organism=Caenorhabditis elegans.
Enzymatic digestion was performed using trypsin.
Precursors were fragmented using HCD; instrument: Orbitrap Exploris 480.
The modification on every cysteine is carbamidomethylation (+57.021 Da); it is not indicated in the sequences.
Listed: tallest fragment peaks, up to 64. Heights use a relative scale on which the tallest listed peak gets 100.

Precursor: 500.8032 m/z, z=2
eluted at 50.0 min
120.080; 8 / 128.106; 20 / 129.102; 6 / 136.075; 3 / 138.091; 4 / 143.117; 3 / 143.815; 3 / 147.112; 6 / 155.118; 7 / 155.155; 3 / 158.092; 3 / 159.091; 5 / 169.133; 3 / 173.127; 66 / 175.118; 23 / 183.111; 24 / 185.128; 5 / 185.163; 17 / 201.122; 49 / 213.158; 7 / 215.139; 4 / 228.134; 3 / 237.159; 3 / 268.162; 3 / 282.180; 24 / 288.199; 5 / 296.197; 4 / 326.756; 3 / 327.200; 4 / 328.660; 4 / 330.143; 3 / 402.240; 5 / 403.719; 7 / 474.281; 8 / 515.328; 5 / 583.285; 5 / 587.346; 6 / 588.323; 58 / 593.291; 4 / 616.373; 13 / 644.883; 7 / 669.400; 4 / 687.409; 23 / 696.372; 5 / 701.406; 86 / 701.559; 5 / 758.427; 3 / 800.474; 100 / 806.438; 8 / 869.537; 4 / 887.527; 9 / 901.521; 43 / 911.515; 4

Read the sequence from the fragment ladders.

From precursor m/z 500.8032 and charge 2+, the neutral mass comes to 999.592 Da.

y series from the C-terminal end, starting value H2O + H+ (19.018):
y1 175.118: +156.100 = R
y2 288.199: +113.081 = L/I
y3 474.281: +186.082 = W
y4 588.323: +114.042 = N
y5 701.406: +113.083 = L/I
y6 800.474: +99.068 = V
y7 901.521: +101.047 = T
From the end of the y ladder to the whole peptide (MH+): 99.08 = V

The peptide that matches is VTVLNWIR, with a calculated mass of 999.587 Da. The masses do not tell L from I, so that choice is not read from the ladders.

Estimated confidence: fairly high, 90%
Fragment annotation: y_1 175.118, y_2 288.199, y_3 474.281, y_4 588.323, y_5 701.406, y_6 800.474, y_7 901.521, b_2 201.122, y_1-17 158.092, b_2-18 183.111, b_3-18 282.180, b_6-17 696.372, a_2 173.127, internal VL-28 185.163, internal VL 213.158, internal LN 228.134, internal VLN 327.200, imm W 159.091